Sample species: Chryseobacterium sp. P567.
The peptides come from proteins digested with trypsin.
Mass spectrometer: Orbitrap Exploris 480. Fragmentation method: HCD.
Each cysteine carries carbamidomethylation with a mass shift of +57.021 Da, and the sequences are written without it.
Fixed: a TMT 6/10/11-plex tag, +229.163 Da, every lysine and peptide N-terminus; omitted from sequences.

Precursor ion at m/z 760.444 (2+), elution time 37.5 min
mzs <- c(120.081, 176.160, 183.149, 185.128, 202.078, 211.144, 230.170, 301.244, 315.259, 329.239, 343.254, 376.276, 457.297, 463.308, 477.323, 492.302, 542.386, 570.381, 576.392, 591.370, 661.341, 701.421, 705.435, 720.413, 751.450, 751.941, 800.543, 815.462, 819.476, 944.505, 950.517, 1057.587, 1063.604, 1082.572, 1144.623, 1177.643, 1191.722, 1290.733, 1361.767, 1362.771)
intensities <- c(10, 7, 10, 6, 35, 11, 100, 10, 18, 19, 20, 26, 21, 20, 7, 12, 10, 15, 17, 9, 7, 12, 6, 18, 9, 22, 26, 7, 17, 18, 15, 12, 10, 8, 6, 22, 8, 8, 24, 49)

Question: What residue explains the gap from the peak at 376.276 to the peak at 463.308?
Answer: Observed 87.032, residue mass 87.032, matched to serine (S).

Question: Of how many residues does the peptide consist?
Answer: 9 amino acid residues.

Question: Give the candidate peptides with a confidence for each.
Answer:
#1 INLMNELSK (90%)

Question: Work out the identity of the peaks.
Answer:
whole tag: 230.170
a1: 315.259
b1: 343.254
y1: 376.276
b2: 457.297
y2: 463.308
a3: 542.386
b3: 570.381
y3: 576.392
b4: 701.421
y4: 705.435
prec-H2O 2+: 751.450
prec-NH3 2+: 751.941
b5: 815.462
y5: 819.476
b6: 944.505
y6: 950.517
b7: 1057.587
y7: 1063.604
b8: 1144.623
y8: 1177.643
Likely also present: VYVEPLLTK (2+, m/z 760.48): y2 477.323, b2 492.302, b3 591.370, b4 720.413, y5 800.543, y8 1191.722